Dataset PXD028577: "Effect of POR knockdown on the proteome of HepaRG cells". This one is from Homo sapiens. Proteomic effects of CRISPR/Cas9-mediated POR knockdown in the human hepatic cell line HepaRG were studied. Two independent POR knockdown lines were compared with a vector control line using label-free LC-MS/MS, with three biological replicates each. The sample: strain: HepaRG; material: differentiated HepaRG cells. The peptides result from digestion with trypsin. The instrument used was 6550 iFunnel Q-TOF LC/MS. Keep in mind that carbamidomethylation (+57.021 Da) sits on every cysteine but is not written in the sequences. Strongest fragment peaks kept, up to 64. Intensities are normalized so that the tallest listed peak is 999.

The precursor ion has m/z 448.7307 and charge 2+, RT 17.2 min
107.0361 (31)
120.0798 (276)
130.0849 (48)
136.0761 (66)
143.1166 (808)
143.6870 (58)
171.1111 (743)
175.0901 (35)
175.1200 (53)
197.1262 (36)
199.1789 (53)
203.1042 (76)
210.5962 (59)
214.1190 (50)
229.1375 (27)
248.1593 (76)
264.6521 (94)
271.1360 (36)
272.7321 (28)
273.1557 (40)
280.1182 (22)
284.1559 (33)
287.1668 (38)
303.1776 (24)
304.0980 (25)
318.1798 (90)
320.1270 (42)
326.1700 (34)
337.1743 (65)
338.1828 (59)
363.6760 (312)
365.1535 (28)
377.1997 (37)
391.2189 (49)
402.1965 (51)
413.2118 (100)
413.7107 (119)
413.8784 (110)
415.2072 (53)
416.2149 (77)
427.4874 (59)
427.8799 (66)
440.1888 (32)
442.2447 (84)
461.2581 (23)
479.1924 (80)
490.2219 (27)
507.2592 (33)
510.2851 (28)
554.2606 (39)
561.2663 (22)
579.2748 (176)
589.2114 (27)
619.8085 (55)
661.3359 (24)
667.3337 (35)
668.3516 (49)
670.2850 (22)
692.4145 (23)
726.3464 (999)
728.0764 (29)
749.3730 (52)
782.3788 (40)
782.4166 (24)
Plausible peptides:
1. AVFMAETK (confidence 0.95)
Mods: none | Molecular formula: C40H65N9O12S | Calculated mass: 895.4473 Da | Error: -0.5 ppm | Explained intensity: 62% | Cleavages seen: 5 of 7 | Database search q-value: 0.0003 | From protein: Argininosuccinate lyase (ASL, P04424) | Residues: 394-401 | Organism: Homo sapiens | Precursor neutral mass: 895.447 Da
Peak labels: {"248.1593": "y2", "377.1997": "y3", "579.2748": "y5", "726.3464": "y6", "363.6760": "y6++", "413.2118": "y7++", "171.1111": "b2", "318.1798": "b3", "130.0849": "y1-NH3", "561.2663": "y5-H2O", "143.1166": "a2", "479.1924": "int(FMAE)", "120.0798": "immonium F"}